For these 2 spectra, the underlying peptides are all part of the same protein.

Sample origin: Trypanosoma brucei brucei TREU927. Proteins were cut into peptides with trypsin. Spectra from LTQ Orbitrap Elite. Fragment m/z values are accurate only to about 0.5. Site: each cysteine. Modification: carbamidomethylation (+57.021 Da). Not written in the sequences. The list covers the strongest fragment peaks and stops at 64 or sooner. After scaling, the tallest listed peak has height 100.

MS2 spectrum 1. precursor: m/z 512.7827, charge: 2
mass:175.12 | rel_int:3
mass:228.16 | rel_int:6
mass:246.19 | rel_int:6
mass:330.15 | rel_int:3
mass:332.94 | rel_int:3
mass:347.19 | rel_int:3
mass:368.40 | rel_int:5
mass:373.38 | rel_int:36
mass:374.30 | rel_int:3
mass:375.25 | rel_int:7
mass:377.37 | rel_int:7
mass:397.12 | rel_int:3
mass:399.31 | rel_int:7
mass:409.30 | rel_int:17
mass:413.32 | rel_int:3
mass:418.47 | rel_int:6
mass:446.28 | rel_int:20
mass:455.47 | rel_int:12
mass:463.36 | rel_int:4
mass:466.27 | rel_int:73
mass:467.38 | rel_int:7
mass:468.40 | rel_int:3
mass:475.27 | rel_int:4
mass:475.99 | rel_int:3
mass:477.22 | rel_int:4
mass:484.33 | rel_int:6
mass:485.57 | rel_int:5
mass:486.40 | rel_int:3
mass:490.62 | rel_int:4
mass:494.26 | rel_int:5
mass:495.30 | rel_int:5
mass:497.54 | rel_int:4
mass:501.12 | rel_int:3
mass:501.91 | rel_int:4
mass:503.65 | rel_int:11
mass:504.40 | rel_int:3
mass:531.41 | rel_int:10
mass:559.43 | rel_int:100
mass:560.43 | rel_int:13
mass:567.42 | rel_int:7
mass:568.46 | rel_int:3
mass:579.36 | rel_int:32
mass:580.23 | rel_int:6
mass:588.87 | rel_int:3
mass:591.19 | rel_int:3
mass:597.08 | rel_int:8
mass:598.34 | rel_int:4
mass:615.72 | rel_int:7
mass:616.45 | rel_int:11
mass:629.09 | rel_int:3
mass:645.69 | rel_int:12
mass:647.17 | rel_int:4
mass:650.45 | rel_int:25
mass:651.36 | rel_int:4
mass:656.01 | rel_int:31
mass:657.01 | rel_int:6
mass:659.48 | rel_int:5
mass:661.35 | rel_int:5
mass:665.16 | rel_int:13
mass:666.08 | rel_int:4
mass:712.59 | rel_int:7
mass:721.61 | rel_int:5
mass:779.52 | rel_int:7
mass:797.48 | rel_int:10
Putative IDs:
- GGLFALGYAR, probability 99%
What each peak is:
mass:175.12 | rel_int:3 | assignment:y_1
mass:228.16 | rel_int:6 | assignment:b_3
mass:246.19 | rel_int:6 | assignment:y_2
mass:330.15 | rel_int:3 | assignment:n/a
mass:332.94 | rel_int:3 | assignment:n/a
mass:347.19 | rel_int:3 | assignment:a_4
mass:368.40 | rel_int:5 | assignment:n/a
mass:373.38 | rel_int:36 | assignment:n/a
mass:374.30 | rel_int:3 | assignment:n/a
mass:375.25 | rel_int:7 | assignment:b_4
mass:377.37 | rel_int:7 | assignment:n/a
mass:397.12 | rel_int:3 | assignment:n/a
mass:399.31 | rel_int:7 | assignment:n/a
mass:409.30 | rel_int:17 | assignment:y_3
mass:413.32 | rel_int:3 | assignment:n/a
mass:418.47 | rel_int:6 | assignment:n/a
mass:446.28 | rel_int:20 | assignment:b_5
mass:455.47 | rel_int:12 | assignment:n/a
mass:463.36 | rel_int:4 | assignment:n/a
mass:466.27 | rel_int:73 | assignment:y_4
mass:467.38 | rel_int:7 | assignment:y_4 isotope
mass:468.40 | rel_int:3 | assignment:n/a
mass:475.27 | rel_int:4 | assignment:n/a
mass:475.99 | rel_int:3 | assignment:n/a
mass:477.22 | rel_int:4 | assignment:n/a
mass:484.33 | rel_int:6 | assignment:n/a
mass:485.57 | rel_int:5 | assignment:n/a
mass:486.40 | rel_int:3 | assignment:n/a
mass:490.62 | rel_int:4 | assignment:n/a
mass:494.26 | rel_int:5 | assignment:n/a
mass:495.30 | rel_int:5 | assignment:n/a
mass:497.54 | rel_int:4 | assignment:n/a
mass:501.12 | rel_int:3 | assignment:n/a
mass:501.91 | rel_int:4 | assignment:n/a
mass:503.65 | rel_int:11 | assignment:p-H2O++
mass:504.40 | rel_int:3 | assignment:n/a
mass:531.41 | rel_int:10 | assignment:a_6
mass:559.43 | rel_int:100 | assignment:b_6
mass:560.43 | rel_int:13 | assignment:b_6 isotope
mass:567.42 | rel_int:7 | assignment:n/a
mass:568.46 | rel_int:3 | assignment:n/a
mass:579.36 | rel_int:32 | assignment:y_5
mass:580.23 | rel_int:6 | assignment:y_5 isotope
mass:588.87 | rel_int:3 | assignment:n/a
mass:591.19 | rel_int:3 | assignment:n/a
mass:597.08 | rel_int:8 | assignment:n/a
mass:598.34 | rel_int:4 | assignment:b_7-H2O
mass:615.72 | rel_int:7 | assignment:n/a
mass:616.45 | rel_int:11 | assignment:b_7
mass:629.09 | rel_int:3 | assignment:n/a
mass:645.69 | rel_int:12 | assignment:n/a
mass:647.17 | rel_int:4 | assignment:n/a
mass:650.45 | rel_int:25 | assignment:y_6
mass:651.36 | rel_int:4 | assignment:y_6 isotope
mass:656.01 | rel_int:31 | assignment:n/a
mass:657.01 | rel_int:6 | assignment:n/a
mass:659.48 | rel_int:5 | assignment:n/a
mass:661.35 | rel_int:5 | assignment:n/a
mass:665.16 | rel_int:13 | assignment:n/a
mass:666.08 | rel_int:4 | assignment:n/a
mass:712.59 | rel_int:7 | assignment:n/a
mass:721.61 | rel_int:5 | assignment:n/a
mass:779.52 | rel_int:7 | assignment:b_8
mass:797.48 | rel_int:10 | assignment:y_7

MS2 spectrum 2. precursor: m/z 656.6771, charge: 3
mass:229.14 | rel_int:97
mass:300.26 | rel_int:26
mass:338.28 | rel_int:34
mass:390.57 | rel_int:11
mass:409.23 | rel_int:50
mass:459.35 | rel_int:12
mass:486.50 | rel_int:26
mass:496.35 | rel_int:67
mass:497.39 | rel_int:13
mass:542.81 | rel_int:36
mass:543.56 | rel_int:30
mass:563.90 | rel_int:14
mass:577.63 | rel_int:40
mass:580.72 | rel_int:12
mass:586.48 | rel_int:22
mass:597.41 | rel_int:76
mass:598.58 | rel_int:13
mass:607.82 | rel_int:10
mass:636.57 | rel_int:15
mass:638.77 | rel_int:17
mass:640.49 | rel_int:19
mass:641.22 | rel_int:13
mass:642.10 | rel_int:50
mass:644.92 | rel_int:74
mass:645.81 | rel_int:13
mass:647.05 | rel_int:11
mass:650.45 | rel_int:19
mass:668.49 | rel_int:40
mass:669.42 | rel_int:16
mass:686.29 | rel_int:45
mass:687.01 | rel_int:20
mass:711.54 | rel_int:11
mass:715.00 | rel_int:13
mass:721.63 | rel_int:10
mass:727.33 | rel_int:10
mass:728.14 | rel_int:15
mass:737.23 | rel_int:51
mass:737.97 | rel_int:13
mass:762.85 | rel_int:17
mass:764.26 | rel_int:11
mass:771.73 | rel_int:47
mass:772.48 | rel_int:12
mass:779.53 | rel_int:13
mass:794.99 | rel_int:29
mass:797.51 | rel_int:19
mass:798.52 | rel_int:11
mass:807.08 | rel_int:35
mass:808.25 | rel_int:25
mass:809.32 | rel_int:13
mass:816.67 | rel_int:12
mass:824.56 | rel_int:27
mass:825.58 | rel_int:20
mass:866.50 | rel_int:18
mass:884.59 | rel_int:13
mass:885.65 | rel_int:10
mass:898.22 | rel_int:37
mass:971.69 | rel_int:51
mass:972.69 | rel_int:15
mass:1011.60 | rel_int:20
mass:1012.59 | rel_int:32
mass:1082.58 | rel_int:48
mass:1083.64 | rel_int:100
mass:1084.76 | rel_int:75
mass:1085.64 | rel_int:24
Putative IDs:
- LPSAEAAALFLSEATSAYR, probability 90%
What each peak is:
mass:229.14 | rel_int:97 | assignment:n/a
mass:300.26 | rel_int:26 | assignment:n/a
mass:338.28 | rel_int:34 | assignment:y_2
mass:390.57 | rel_int:11 | assignment:n/a
mass:409.23 | rel_int:50 | assignment:y_3
mass:459.35 | rel_int:12 | assignment:n/a
mass:486.50 | rel_int:26 | assignment:b_10++
mass:496.35 | rel_int:67 | assignment:y_4
mass:497.39 | rel_int:13 | assignment:y_4 isotope
mass:542.81 | rel_int:36 | assignment:b_11++
mass:543.56 | rel_int:30 | assignment:n/a
mass:563.90 | rel_int:14 | assignment:n/a
mass:577.63 | rel_int:40 | assignment:b_12-H2O++
mass:580.72 | rel_int:12 | assignment:n/a
mass:586.48 | rel_int:22 | assignment:b_12++
mass:597.41 | rel_int:76 | assignment:y_5
mass:598.58 | rel_int:13 | assignment:y_5 isotope
mass:607.82 | rel_int:10 | assignment:n/a
mass:636.57 | rel_int:15 | assignment:n/a
mass:638.77 | rel_int:17 | assignment:n/a
mass:640.49 | rel_int:19 | assignment:b_7
mass:641.22 | rel_int:13 | assignment:n/a
mass:642.10 | rel_int:50 | assignment:b_13-H2O++
mass:644.92 | rel_int:74 | assignment:n/a
mass:645.81 | rel_int:13 | assignment:n/a
mass:647.05 | rel_int:11 | assignment:n/a
mass:650.45 | rel_int:19 | assignment:y_6-H2O
mass:668.49 | rel_int:40 | assignment:y_6
mass:669.42 | rel_int:16 | assignment:y_6 isotope
mass:686.29 | rel_int:45 | assignment:b_14++
mass:687.01 | rel_int:20 | assignment:n/a
mass:711.54 | rel_int:11 | assignment:b_8
mass:715.00 | rel_int:13 | assignment:n/a
mass:721.63 | rel_int:10 | assignment:n/a
mass:727.33 | rel_int:10 | assignment:n/a
mass:728.14 | rel_int:15 | assignment:b_15-H2O++
mass:737.23 | rel_int:51 | assignment:b_15++
mass:737.97 | rel_int:13 | assignment:n/a
mass:762.85 | rel_int:17 | assignment:n/a
mass:764.26 | rel_int:11 | assignment:n/a
mass:771.73 | rel_int:47 | assignment:b_16-H2O++
mass:772.48 | rel_int:12 | assignment:n/a
mass:779.53 | rel_int:13 | assignment:n/a
mass:794.99 | rel_int:29 | assignment:n/a
mass:797.51 | rel_int:19 | assignment:y_7
mass:798.52 | rel_int:11 | assignment:y_7 isotope
mass:807.08 | rel_int:35 | assignment:b_17-H2O++
mass:808.25 | rel_int:25 | assignment:n/a
mass:809.32 | rel_int:13 | assignment:n/a
mass:816.67 | rel_int:12 | assignment:n/a
mass:824.56 | rel_int:27 | assignment:b_9
mass:825.58 | rel_int:20 | assignment:n/a
mass:866.50 | rel_int:18 | assignment:y_8-H2O
mass:884.59 | rel_int:13 | assignment:y_8
mass:885.65 | rel_int:10 | assignment:n/a
mass:898.22 | rel_int:37 | assignment:n/a
mass:971.69 | rel_int:51 | assignment:b_10
mass:972.69 | rel_int:15 | assignment:b_10 isotope
mass:1011.60 | rel_int:20 | assignment:n/a
mass:1012.59 | rel_int:32 | assignment:n/a
mass:1082.58 | rel_int:48 | assignment:n/a
mass:1083.64 | rel_int:100 | assignment:n/a
mass:1084.76 | rel_int:75 | assignment:n/a
mass:1085.64 | rel_int:24 | assignment:n/a

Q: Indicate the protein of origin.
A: Uncharacterized protein (Tb11.18.0009, Q386U1).

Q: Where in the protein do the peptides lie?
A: LPSAEAAALFLSEATSAYR (354-372), GGLFALGYAR (567-576).

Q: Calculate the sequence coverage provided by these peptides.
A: Coverage by residue: 29 of 642 (5%).